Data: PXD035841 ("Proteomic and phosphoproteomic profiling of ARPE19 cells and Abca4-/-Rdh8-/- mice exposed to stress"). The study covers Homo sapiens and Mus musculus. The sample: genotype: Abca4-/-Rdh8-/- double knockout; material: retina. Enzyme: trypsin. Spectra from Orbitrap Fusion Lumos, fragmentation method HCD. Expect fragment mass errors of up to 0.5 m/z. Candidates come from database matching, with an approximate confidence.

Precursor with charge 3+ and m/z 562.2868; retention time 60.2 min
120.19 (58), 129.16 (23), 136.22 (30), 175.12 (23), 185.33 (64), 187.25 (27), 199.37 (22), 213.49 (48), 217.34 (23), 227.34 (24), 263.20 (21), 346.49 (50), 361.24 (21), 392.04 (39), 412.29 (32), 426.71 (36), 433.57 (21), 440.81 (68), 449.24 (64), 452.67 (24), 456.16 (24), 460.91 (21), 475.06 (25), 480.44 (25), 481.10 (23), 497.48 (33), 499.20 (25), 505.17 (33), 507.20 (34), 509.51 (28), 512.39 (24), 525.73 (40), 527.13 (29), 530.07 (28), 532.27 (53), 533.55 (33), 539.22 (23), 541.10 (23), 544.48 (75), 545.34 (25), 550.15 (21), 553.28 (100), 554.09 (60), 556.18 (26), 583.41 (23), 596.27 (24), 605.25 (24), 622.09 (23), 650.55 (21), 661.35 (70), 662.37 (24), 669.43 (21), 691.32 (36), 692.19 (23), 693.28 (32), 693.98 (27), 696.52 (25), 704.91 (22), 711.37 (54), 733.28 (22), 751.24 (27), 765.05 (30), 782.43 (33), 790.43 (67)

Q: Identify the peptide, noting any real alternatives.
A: QVIALADAIEENQDR, 99%

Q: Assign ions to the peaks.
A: y1 (175.12), b8++ (392.04), b4 (412.29), y4 (532.27), y5 (661.35), y5 iso1 (662.37), b7 (711.37), b8 (782.43), y6 (790.43)

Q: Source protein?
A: Protein PTHB1 (Bbs9, Q811G0, Mus musculus), residues 704 to 718.

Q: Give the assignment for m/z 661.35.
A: The annotation at m/z 661.35 is y5, which stands for the last 5 residues (ENQDR), charge 1+.

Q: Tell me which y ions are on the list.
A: y1, y4, y5 and y6.